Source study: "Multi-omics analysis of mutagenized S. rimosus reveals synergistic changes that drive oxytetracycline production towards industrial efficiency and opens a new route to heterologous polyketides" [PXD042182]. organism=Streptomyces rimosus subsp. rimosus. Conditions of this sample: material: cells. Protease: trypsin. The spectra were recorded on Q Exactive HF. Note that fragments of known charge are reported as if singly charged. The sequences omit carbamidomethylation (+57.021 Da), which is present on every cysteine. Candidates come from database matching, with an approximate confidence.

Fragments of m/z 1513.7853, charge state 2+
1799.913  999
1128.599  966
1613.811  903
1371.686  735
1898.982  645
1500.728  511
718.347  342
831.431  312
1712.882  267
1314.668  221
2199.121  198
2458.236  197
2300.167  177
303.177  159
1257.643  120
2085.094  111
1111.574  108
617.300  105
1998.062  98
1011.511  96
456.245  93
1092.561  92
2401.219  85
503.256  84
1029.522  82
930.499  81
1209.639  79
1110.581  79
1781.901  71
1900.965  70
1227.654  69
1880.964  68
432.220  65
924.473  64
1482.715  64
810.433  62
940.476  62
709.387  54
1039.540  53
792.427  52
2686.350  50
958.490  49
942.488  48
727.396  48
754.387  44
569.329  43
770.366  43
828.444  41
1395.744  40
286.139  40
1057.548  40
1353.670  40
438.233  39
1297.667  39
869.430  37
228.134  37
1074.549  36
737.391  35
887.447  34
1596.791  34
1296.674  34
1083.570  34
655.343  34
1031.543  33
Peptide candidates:
1. AVGIDLGTTNSVVSVLEGGEPTVITNAEGAR, 0.99
Modified residues: none | Monoisotopic mass: 3025.5568 Da | Mass error: -0.2 ppm | Intensity explained: 76% | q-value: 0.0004 | Source protein: Chaperone protein DnaK (dnaK1, A0ABY3Z805) | Location: 4-34
Peak identities: {"b3": 228.134, "int(GID)": 286.139, "y3": 303.177, "y4": 432.220, "b5-H2O": 438.233, "b5": 456.245, "y5": 503.256, "b6": 569.329, "y6": 617.300, "b8-H2O": 709.387, "y7": 718.347, "b8": 727.396, "b9-H2O": 810.433, "b9": 828.444, "y8": 831.431, "b10-H2O": 924.473, "y9": 930.499, "b10": 942.488, "b11-H2O": 1011.511, "b11": 1029.522, "y10": 1031.543, "b12-H2O": 1110.581, "b13-H2O": 1209.639, "b13": 1227.654, "y12": 1257.643, "b14-H2O": 1296.674, "b14-NH3": 1297.667, "y14-H2O": 1353.670, "y14": 1371.686, "b15-H2O": 1395.744, "y15-H2O": 1482.715, "y15": 1500.728, "y16-NH3": 1596.791, "y16": 1613.811, "y18-H2O": 1781.901, "y18": 1799.913, "b20-H2O": 1880.964, "b20": 1898.982, "y20": 1998.062, "y21": 2085.094, "y22": 2199.121, "y23": 2300.167, "y24": 2401.219, "y25": 2458.236, "y27": 2686.350}